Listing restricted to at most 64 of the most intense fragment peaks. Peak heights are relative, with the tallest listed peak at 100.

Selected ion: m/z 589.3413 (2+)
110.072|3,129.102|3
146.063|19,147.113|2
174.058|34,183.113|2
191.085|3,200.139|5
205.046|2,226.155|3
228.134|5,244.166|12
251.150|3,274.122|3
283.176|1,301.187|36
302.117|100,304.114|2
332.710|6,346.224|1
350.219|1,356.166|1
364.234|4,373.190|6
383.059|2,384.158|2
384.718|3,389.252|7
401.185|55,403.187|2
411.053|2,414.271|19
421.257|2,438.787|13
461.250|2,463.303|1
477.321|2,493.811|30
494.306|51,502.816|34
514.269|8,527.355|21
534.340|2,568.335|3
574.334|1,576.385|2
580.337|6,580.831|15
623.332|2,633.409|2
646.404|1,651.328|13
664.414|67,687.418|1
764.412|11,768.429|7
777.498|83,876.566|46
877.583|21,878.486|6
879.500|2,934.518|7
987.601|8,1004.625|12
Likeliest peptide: [Acetyl]-MQVLHLLGPK, probability 99%
Molecular formula: C54H92N14O13S
Monoisotopic mass: 1176.6689 Da
Mass error: -0.7 ppm
Explained intensity: 88%
Cleavages seen: 9 of 9
Protein: Glutamine--tRNA ligase (QARS1, P47897)
Observed mass: 1176.668 Da
Order not shown by the fragments: none
Matched peaks:
* 110.07 = Imm-H
* 129.10 = y_1-H2O
* 146.06 = a_1
* 147.11 = y_1
* 174.06 = b_1
* 200.14 = QV-CO internal
* 226.16 = y_2-H2O
* 228.13 = QV internal
* 244.17 = y_2
* 251.15 = LH internal
* 274.12 = a_2
* 283.18 = y_3-H2O
* 301.19 = y_3
* 302.12 = b_2
* 332.71 = y_6++
* 350.22 = VLH internal
* 364.23 = LHL internal
* 373.19 = a_3
* 384.16 = b_3-NH3
* 389.25 = y_7++
* 401.19 = b_3
* 414.27 = y_4
* 421.26 = HLLG internal
* 438.79 = y_8++
* 463.30 = VLHL internal
* 477.32 = LHLL internal
* 494.31 = y_9-NH3++
* 502.82 = y_9++
* 514.27 = b_4
* 527.36 = y_5
* 580.34 = precursor-H2O++
* 580.83 = precursor-NH3++
* 623.33 = a_5
* 651.33 = b_5
* 664.41 = y_6
* 764.41 = b_6
* 777.50 = y_7
* 876.57 = y_8
* 934.52 = b_8
* 987.60 = y_9-NH3
* 1004.63 = y_9

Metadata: Sample: Homo sapiens. The fragmentation method was HCD.